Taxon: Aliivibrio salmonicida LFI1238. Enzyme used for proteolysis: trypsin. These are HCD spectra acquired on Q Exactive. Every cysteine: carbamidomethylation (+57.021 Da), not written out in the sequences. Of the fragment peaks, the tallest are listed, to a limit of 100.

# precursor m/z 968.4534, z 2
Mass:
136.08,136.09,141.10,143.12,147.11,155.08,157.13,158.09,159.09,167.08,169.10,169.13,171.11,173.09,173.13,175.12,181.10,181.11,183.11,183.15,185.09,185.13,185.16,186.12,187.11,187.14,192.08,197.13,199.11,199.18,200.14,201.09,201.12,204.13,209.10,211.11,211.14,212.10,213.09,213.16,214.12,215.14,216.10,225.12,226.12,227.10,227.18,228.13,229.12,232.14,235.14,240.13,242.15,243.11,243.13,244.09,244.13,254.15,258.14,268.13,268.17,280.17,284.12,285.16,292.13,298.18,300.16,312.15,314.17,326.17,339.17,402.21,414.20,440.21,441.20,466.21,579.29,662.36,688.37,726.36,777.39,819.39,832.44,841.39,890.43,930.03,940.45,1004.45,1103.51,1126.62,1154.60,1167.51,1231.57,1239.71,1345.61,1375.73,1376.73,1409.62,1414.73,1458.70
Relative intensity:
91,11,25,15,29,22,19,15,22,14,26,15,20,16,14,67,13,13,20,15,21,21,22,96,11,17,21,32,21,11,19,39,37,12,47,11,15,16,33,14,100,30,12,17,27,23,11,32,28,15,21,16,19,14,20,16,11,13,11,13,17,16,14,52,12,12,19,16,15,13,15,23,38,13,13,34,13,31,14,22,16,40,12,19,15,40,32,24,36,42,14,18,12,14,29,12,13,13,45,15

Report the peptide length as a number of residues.
The peptide has 16 residues.

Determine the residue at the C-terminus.
Arginine (R).

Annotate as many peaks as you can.
b2: 214.12
a2: 186.12
immonium Y: 136.08
y1: 175.12
b3: 285.16
b4: 414.20
y9-CH4SO: 1103.51
y4: 466.21
y8-CH4SO: 940.45
y6-CH4SO: 662.36
y11-CH4SO: 1345.61
y8: 1004.45
y4-CH4SO: 402.21
y6: 726.36
internal VAE: 300.16
y7: 841.39
y9: 1167.51
y7-CH4SO: 777.39
y2: 232.14
internal AEL: 314.17
y1-NH3: 158.09
y12-CH4SO: 1458.70
y11: 1409.62
b3-NH3: 268.13
y5: 579.29
y10-CH4SO: 1231.57

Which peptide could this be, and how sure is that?
NVAELNQYYDFISM(ox)GR
Estimated confidence: 0.99

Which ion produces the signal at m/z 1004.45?
m/z 1004.45 is labelled y8, which refers to the last 8 residues (YDFISMGR), charge 1+.